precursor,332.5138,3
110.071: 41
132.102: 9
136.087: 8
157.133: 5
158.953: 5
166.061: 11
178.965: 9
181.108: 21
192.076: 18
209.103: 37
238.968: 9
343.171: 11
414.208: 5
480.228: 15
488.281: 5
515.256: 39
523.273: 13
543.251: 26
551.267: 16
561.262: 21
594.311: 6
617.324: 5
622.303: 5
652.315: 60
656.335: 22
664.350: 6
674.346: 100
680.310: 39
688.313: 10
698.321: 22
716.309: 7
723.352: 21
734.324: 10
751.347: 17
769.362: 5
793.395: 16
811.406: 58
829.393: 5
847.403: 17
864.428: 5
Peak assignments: {"132.10": "y1 +L", "488.28": "y4 +RAE", "617.32": "y5 +E", "674.35": "y6 +G", "811.41": "y7 +H", "664.35": "b6", "864.43": "b8 +AE", "656.34": "y6-H2O", "793.40": "y7-H2O", "847.40": "b8-NH3", "157.13": "a2", "343.17": "GER internal", "414.21": "GERA internal", "480.23": "HGER internal", "110.07": "Imm-H"}
Putative peptide: LAHGERAEL - 99%
PTMs: none
Chemical formula: C42H70N14O14
Calculated mass: 994.5196 Da
Error: -0.0 ppm
Intensity explained: 42%
Cleavages seen: 6 of 8

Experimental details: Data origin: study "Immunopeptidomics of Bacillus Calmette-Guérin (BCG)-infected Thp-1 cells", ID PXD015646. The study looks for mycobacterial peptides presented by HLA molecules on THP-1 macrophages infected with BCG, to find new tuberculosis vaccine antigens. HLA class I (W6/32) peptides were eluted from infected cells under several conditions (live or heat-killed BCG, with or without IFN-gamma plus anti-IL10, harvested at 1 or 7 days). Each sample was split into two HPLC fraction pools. Sample details: organism: Homo sapiens infected with Mycobacterium bovis BCG; strain: THP-1; material: macrophage-like cells (PMA-differentiated); treatment: infection with BCG-GFP; extract: HLA class I-bound peptides (W6/32 immunoprecipitation); fraction: pooled odd HPLC fractions. Measurement was carried out with no protease digestion. Data acquired on Orbitrap Fusion Lumos.